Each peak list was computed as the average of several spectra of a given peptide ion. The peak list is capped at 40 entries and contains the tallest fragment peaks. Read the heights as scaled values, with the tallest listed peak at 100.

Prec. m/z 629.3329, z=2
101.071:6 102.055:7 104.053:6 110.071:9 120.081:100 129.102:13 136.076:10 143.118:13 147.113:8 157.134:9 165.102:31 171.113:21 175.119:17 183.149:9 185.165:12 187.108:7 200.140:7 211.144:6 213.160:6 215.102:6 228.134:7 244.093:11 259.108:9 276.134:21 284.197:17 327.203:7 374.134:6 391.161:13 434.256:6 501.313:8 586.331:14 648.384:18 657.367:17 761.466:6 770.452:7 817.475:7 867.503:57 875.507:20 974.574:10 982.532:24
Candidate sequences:
#1 FQDPLASLNPR | 0.99
Chemical formula: C56H88N16O17
Monoisotopic mass: 1256.6513 Da
Cleavages seen: 6 of 10
From protein: Oligopeptide transport ATP-binding protein OppF (oppF, P77737)
Residues: 107-117
Taxon: Escherichia coli
Explained peaks: immonium Q = 101.071, immonium F = 120.081, y1 = 175.119, internal-PL-CO = 183.149, internal-LN-CO = 200.140, internal-PL = 211.144, internal-LN = 228.134, internal-QD = 244.093, b2-NH3 = 259.108, b2 = 276.134, b3-NH3 = 374.134, b3 = 391.161, y8^2 = 434.256, y5 = 586.331, y6 = 657.367, y7 = 770.452, y8 = 867.503, y9 = 982.532

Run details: The sample originates from Escherichia coli. Fragmentation: HCD.